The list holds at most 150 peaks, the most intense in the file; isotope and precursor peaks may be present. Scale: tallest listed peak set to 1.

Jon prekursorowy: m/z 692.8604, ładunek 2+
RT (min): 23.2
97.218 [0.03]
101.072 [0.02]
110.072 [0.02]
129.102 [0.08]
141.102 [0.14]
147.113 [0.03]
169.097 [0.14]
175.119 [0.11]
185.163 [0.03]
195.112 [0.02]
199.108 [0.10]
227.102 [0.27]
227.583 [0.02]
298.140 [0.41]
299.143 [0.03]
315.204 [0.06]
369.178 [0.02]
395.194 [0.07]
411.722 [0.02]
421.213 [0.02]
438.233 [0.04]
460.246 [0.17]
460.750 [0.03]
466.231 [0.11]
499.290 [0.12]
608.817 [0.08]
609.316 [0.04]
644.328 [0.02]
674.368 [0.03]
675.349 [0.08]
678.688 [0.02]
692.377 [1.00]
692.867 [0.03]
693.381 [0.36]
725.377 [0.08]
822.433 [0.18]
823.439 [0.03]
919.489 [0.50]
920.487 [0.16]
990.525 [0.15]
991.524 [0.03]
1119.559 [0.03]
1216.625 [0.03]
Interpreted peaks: y1 at 147.113; y3 at 315.204; y5 at 499.290; y7 at 725.377; y8 at 822.433; y8^2+ at 411.722; y9 at 919.489; y9^2+ at 460.246; y10 at 990.525; y11 at 1119.559; y12 at 1216.625; y12^2+ at 608.817; y13^2+ at 644.328; b2 at 169.097; b4 at 395.194; b5 at 466.231; y1-H2O at 129.102; a2 at 141.102; a5 at 438.233; internal PP at 195.112; internal PE-CO at 199.108; internal PE at 227.102; internal APE at 298.140; internal APEA at 369.178; internal APE iso1 at 299.143; y9^2+ iso1 at 460.750; y12^2+ iso1 at 609.316; y8 iso1 at 823.439; y9 iso1 at 920.487; y10 iso1 at 991.524
Sequences that fit:
  PAPEAPPPEPSPAK, 99%
Formula: C63H97N15O20; Calculated monoisotopic mass: 1383.7034 Da; Mass error: +2.0 ppm; Bonds covered: 10 of 13; Protein: TonB family protein (MXAN_5755, Q1D0D1); Residues: 89-102; Observed mass: 1383.706 Da; Residues the ladder does not order: P8-E9, P10-S11, P12-A13

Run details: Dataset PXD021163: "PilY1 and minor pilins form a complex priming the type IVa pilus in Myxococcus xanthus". Origin (species): Myxococcus xanthus DK 1622. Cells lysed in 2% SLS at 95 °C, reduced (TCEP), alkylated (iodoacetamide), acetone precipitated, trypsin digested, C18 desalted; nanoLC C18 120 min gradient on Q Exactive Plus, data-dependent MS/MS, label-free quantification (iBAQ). Recorded for this sample: strain: DK1622 derivative. Cleavage enzyme: trypsin.